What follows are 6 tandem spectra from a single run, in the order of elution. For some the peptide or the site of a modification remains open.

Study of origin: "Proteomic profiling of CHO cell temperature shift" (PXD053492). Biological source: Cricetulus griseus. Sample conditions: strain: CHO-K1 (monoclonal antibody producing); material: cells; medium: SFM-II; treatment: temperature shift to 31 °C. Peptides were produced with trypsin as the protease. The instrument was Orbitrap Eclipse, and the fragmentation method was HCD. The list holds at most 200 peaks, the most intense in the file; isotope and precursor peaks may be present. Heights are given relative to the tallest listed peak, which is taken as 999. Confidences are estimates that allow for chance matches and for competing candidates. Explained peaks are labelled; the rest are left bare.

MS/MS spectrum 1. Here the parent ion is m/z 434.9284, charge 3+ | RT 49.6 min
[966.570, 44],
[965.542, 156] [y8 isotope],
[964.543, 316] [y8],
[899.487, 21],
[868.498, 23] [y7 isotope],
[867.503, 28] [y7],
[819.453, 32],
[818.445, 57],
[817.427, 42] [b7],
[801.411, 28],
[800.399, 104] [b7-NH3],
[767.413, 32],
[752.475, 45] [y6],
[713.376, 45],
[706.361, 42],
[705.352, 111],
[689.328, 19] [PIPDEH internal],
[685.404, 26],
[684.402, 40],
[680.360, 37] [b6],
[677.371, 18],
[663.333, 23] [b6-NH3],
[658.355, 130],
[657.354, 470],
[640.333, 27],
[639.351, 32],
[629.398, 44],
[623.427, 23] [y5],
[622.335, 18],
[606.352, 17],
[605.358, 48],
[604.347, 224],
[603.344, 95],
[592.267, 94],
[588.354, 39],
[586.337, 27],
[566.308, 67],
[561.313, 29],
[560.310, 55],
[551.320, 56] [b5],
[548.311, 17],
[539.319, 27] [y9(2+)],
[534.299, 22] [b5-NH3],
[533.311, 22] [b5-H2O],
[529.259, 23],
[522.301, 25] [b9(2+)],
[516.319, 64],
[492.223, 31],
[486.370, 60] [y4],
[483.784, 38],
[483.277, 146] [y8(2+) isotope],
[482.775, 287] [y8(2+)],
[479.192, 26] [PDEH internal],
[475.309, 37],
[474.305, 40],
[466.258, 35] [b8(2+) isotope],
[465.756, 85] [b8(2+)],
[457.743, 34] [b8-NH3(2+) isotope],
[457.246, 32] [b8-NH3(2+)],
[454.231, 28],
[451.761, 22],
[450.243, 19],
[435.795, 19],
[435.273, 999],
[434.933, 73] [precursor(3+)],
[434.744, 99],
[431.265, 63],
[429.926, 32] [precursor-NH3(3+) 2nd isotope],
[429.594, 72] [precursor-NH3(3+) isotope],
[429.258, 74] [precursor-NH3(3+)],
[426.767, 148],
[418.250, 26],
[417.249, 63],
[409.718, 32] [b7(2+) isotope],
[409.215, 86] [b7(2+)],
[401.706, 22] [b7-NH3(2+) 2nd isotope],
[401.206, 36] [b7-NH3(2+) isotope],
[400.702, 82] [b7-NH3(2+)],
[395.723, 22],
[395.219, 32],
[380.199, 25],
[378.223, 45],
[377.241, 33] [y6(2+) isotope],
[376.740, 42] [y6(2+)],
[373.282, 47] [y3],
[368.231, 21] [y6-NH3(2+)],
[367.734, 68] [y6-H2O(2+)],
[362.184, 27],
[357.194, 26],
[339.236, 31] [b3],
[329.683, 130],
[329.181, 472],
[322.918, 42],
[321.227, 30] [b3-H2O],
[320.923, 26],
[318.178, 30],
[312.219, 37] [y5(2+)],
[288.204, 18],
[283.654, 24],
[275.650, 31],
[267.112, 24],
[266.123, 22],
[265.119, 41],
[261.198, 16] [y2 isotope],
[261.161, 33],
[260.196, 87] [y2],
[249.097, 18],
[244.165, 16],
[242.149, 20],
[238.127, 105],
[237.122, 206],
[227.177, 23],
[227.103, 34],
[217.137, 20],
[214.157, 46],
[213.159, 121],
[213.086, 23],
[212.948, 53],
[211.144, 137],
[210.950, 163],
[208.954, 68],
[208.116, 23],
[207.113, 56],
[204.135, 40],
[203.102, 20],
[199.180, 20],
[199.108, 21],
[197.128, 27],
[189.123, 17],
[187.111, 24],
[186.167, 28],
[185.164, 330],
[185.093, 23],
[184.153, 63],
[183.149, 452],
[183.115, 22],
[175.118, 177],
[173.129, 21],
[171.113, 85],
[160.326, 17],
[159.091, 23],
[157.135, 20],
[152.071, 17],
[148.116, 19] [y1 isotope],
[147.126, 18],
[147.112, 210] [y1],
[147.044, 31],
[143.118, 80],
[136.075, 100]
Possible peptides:
1. KPIPDEHLILK - 0.99
Share of listed intensity explained: 27% | Stretches of unproven order: K1-P2

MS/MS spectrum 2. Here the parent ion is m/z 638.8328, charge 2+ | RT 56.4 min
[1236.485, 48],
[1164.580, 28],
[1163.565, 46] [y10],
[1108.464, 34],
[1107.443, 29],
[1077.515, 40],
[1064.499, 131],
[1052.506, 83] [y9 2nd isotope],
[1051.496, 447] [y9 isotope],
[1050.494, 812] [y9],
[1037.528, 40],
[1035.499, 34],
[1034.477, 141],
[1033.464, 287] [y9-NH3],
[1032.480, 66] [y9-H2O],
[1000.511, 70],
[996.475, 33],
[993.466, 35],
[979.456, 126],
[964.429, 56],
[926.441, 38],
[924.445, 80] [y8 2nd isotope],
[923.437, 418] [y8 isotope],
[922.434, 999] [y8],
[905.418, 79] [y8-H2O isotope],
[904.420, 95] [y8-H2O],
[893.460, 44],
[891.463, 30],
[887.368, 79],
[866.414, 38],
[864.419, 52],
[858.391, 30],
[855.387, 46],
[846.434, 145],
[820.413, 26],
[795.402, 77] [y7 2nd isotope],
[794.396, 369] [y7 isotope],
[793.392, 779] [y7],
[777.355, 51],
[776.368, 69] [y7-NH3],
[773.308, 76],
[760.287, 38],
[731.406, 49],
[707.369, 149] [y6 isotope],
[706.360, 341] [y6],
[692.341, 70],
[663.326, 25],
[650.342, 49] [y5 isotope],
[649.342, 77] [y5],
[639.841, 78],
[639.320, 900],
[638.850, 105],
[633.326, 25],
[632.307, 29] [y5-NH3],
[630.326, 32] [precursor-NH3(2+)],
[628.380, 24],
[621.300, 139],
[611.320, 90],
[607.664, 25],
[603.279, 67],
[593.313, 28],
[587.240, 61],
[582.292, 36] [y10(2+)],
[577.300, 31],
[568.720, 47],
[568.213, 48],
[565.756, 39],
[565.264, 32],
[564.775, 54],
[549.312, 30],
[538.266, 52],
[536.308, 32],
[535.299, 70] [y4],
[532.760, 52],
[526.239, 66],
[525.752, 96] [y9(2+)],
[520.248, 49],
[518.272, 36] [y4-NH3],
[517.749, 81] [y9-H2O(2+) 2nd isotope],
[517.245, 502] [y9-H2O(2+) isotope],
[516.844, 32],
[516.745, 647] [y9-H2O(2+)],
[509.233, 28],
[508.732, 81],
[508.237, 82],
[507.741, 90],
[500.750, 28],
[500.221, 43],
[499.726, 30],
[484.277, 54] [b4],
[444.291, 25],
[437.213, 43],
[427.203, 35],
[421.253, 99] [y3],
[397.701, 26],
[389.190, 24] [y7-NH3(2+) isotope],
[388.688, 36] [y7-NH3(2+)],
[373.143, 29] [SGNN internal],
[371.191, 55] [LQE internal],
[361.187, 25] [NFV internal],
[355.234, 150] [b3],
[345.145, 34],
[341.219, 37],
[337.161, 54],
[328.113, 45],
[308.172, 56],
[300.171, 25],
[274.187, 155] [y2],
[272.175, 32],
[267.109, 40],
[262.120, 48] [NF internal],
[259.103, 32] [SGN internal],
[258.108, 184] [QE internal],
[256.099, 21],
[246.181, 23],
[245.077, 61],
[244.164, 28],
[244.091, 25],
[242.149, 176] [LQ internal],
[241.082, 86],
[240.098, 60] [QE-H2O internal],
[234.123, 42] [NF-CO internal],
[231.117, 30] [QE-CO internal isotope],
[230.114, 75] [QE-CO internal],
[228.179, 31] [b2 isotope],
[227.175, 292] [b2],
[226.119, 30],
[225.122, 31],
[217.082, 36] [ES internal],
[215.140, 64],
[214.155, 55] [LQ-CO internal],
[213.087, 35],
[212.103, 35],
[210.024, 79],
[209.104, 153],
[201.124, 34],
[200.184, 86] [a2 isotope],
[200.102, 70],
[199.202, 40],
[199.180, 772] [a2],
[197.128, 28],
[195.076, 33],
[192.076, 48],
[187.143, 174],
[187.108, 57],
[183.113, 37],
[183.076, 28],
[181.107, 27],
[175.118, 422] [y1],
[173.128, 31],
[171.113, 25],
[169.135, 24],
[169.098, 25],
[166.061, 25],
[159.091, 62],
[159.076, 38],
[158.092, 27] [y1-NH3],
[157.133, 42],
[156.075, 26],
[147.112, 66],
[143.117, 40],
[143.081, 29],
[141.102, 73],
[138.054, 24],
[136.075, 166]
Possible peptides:
1. LLQESGNNFVR - 0.99
Share of listed intensity explained: 60% | Stretches of unproven order: none

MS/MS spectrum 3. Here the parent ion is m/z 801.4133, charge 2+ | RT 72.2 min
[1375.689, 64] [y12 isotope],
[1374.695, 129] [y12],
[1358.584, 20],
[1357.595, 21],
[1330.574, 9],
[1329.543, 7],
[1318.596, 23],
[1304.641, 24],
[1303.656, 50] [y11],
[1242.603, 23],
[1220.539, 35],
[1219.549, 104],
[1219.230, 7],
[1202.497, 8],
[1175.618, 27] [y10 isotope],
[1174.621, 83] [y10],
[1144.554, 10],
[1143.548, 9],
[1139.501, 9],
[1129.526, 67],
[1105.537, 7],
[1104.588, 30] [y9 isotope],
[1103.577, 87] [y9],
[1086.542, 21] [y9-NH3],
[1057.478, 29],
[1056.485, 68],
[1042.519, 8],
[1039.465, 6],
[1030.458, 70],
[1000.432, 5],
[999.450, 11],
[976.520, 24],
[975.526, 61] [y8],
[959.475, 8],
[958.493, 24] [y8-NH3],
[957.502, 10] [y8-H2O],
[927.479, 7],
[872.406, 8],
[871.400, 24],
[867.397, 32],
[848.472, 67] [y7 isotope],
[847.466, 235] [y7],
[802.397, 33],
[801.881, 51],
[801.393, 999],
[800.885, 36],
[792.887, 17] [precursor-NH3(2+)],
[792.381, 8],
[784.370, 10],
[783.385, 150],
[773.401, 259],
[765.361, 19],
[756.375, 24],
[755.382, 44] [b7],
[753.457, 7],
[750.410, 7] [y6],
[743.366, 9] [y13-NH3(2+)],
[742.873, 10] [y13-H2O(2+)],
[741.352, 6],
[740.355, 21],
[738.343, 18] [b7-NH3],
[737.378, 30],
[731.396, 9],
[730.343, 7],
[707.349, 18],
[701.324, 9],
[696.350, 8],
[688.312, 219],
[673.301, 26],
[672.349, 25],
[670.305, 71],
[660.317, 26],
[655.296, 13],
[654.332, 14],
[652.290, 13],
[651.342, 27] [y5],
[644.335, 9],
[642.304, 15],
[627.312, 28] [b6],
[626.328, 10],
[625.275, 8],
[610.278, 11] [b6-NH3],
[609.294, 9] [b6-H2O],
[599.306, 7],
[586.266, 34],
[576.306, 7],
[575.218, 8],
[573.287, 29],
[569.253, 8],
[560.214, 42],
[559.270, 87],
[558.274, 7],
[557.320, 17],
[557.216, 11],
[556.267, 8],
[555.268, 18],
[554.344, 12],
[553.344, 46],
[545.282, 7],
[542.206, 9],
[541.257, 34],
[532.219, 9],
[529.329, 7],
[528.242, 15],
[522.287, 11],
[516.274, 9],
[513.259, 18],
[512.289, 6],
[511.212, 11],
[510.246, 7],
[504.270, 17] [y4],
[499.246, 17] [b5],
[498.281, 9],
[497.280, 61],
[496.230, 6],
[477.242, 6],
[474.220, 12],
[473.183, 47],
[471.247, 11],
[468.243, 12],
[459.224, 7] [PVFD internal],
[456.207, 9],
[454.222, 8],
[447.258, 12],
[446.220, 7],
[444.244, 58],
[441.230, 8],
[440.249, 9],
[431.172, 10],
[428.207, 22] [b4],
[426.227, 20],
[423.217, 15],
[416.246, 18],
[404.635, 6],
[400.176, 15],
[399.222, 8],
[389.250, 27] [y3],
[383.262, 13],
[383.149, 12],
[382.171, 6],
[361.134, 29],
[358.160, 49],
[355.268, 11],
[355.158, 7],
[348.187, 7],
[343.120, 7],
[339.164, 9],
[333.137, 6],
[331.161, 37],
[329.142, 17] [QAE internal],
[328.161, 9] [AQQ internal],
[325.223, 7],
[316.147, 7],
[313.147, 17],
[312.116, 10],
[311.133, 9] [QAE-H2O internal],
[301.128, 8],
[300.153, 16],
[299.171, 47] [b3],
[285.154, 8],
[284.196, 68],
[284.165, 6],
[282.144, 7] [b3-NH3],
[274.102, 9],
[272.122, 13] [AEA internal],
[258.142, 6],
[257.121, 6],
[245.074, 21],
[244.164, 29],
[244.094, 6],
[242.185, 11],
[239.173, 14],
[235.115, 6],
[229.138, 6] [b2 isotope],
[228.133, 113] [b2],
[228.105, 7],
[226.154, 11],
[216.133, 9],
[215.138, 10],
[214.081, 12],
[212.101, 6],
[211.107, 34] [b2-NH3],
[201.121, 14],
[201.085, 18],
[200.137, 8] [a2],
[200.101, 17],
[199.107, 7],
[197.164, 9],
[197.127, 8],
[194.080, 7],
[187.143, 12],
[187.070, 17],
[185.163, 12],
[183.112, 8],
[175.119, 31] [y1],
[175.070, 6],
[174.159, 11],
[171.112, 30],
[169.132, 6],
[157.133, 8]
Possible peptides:
1. VQAEAQQPVFDTLR - 0.99
Share of listed intensity explained: 25% | Species: Cricetulus griseus | Stretches of unproven order: V1-Q2, T12-L13
Probably co-isolated: VALVYGQMNEPPGAR (2+), giving 171.112 is b2; 284.196 is b3; 383.262 is b4; 497.280 is y5; 626.328 is y6; 1056.485 is y10; 1105.537 is b10; 1219.549 is y11

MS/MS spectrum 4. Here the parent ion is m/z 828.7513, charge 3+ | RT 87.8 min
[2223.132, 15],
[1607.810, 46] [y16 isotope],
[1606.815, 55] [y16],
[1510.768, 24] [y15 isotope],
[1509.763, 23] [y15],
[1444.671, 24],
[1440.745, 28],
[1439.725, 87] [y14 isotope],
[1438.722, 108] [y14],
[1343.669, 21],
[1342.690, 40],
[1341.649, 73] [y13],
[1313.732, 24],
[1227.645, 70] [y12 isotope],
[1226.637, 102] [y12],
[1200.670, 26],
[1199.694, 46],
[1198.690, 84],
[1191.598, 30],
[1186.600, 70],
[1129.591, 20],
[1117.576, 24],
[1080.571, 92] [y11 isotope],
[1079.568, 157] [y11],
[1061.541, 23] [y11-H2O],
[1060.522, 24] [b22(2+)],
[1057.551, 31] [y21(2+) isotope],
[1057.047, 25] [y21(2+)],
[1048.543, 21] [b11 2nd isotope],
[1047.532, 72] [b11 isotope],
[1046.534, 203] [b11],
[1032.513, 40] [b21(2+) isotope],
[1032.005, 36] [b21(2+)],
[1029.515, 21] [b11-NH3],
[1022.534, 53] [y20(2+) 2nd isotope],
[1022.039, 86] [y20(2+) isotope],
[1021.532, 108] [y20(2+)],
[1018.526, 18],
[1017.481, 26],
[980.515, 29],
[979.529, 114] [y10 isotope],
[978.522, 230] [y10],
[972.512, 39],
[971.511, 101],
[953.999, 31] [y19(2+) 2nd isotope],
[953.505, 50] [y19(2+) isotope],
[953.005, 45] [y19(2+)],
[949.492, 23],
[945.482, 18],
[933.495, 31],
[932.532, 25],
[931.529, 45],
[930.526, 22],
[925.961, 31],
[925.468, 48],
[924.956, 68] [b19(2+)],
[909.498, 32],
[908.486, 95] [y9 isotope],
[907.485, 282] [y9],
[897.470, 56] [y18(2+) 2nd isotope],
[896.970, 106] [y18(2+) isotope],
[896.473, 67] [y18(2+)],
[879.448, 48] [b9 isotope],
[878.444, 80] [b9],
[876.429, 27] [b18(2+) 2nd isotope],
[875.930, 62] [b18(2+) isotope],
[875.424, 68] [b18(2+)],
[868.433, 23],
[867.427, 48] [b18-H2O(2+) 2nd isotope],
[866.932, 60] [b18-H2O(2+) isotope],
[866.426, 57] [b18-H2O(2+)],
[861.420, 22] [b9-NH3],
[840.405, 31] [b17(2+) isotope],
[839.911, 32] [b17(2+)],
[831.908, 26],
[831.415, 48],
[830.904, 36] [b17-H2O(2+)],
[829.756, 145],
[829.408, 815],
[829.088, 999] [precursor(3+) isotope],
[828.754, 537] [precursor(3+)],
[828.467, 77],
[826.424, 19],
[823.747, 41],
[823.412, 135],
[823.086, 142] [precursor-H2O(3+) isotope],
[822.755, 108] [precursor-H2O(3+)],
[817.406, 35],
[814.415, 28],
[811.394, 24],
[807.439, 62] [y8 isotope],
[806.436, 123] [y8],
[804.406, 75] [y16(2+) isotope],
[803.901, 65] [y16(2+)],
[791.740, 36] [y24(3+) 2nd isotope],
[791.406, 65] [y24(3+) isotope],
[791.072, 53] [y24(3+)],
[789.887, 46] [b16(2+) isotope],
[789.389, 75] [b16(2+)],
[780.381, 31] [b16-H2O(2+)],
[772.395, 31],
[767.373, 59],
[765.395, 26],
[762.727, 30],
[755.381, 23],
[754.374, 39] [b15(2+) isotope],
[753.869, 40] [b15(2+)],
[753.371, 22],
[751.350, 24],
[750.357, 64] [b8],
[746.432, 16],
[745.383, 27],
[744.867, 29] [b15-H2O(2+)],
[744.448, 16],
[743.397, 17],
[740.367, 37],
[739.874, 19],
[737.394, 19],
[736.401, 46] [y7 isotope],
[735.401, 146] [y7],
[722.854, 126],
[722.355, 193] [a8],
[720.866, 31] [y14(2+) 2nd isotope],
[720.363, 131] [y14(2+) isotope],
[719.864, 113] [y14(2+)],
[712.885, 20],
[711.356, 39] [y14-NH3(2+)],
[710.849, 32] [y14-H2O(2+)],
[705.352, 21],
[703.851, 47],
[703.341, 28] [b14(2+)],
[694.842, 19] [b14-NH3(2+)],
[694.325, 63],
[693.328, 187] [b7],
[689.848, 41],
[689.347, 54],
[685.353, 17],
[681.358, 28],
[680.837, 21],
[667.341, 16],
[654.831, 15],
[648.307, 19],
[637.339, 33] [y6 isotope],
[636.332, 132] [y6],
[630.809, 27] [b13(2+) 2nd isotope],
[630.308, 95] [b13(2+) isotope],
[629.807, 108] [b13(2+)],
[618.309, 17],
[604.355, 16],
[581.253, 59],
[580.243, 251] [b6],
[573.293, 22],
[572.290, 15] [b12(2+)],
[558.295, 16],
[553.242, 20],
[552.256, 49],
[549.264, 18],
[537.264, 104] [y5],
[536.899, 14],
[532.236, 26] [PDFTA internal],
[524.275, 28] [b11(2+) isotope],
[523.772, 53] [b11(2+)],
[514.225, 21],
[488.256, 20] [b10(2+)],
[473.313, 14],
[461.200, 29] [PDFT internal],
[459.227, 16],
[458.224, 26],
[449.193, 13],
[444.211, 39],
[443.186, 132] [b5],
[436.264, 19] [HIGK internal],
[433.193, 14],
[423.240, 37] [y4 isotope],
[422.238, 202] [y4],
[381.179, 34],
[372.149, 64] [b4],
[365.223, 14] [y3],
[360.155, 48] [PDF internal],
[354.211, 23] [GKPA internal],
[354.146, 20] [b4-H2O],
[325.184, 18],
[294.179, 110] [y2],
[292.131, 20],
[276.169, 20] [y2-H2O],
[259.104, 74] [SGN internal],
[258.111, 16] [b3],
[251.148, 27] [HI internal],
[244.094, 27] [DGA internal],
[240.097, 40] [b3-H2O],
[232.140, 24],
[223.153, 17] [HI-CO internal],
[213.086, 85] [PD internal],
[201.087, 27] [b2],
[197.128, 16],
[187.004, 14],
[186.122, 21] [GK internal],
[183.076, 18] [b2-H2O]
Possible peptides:
1. (+42.01)-ASGNAHIGKPAPDFTATAVVDGAFK - 0.99
Share of listed intensity explained: 70% | Stretches of unproven order: F24-K25

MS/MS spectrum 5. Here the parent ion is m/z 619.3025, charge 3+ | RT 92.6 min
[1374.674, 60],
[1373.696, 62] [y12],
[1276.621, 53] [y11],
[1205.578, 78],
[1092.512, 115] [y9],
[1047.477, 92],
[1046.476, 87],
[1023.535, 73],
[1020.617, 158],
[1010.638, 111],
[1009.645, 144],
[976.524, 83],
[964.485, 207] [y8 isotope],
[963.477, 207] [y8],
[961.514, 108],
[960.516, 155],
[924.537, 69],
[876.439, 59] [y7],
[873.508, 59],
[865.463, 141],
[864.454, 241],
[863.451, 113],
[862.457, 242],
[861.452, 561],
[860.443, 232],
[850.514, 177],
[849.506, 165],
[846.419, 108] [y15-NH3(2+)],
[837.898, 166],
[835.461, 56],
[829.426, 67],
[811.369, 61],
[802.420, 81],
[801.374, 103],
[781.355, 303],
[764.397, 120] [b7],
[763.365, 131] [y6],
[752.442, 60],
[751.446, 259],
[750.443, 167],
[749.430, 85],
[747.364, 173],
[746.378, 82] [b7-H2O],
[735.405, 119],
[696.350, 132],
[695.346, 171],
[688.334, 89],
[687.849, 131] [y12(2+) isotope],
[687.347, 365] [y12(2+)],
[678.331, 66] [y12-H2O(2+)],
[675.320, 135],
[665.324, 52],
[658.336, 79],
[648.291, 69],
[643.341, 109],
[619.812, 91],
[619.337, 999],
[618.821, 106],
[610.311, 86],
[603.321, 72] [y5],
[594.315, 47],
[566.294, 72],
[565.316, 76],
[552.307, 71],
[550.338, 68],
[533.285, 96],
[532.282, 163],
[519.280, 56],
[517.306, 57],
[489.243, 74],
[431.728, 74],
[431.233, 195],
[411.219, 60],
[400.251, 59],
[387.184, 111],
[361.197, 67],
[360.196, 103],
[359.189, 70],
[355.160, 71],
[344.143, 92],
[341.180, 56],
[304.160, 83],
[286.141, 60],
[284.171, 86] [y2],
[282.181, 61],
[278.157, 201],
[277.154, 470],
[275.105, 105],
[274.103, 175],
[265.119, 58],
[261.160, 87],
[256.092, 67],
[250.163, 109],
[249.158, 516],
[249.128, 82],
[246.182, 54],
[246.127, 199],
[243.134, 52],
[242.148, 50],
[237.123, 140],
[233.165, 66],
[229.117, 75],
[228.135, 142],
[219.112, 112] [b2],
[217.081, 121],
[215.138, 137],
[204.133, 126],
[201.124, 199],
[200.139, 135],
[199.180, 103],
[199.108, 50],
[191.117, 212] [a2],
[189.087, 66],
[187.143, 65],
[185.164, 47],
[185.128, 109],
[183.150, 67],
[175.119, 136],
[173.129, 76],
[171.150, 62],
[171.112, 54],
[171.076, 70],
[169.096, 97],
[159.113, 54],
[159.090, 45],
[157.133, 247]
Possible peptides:
1. FAYTPALESLC(+57.02)GYVHK - 0.90
Share of listed intensity explained: 14% | Species: Cricetulus griseus | Stretches of unproven order: F1-A2, Y3-T4, A6-L7, G12-V14, H15-K16

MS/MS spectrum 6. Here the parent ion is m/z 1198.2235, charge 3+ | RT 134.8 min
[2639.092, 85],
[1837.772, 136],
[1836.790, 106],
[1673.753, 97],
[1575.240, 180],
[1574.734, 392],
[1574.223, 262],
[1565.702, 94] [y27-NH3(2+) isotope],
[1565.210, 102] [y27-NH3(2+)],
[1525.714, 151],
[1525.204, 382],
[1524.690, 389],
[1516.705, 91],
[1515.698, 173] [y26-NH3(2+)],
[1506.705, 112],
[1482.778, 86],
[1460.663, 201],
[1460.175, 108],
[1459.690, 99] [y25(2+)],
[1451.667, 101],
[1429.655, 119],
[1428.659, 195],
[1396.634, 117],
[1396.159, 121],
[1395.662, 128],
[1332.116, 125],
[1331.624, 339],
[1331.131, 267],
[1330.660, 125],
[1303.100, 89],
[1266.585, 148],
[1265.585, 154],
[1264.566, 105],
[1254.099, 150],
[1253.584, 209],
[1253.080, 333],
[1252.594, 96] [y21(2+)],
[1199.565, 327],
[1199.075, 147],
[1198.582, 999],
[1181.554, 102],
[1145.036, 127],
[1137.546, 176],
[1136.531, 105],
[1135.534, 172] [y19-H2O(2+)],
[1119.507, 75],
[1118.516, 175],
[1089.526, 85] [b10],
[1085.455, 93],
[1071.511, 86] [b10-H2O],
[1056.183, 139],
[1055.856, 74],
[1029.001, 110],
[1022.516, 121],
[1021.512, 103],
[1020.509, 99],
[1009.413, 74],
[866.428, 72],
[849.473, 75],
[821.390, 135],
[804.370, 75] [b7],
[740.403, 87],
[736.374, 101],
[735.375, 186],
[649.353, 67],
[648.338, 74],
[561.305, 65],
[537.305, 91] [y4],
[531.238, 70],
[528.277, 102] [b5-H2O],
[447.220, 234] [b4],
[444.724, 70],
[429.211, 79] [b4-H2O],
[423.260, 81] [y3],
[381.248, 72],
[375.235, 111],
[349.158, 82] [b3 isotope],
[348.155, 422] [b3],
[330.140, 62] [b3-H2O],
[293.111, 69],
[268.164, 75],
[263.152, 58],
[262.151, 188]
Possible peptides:
1. EAFVVEEEGVSETMTEEQSHSFLAEFINYIK - 0.60